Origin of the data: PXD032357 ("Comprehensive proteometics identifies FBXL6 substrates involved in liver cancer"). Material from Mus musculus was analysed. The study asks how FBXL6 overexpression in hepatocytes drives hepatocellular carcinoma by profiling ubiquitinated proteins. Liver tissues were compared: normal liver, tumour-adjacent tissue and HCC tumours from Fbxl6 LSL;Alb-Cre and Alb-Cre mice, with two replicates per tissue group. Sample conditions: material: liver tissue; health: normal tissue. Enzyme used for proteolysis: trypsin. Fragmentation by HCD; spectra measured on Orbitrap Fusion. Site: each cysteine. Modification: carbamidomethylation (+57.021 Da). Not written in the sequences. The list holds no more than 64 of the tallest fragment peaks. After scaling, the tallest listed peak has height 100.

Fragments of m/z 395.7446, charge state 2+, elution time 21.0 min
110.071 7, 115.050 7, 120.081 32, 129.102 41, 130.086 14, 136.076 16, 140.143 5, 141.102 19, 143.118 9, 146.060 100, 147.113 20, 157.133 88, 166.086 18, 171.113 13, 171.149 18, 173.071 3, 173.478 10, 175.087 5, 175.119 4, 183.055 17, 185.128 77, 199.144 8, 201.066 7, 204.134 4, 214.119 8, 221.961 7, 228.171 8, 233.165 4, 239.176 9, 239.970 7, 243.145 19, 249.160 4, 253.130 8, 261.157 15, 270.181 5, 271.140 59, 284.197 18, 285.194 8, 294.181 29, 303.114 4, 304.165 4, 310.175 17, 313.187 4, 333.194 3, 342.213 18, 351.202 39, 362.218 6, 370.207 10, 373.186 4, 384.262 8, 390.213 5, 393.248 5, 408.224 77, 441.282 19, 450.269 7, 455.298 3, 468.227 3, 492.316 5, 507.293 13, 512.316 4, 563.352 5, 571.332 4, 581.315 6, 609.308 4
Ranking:
#1 GLIVFNK - 30%
#2 GILVFNK - 30%
#3 GIIVFNK - 30%
Precursor neutral mass: 789.475 Da
Identified fragments (top candidate):
408.224 → y3
129.102 → y1-H2O
120.081 → F immonium
147.113 → y1
243.145 → y2-H2O
284.197 → b3
261.157 → y2
130.086 → y1-NH3
171.113 → b2
507.293 → y4
143.118 → a2
390.213 → y3-H2O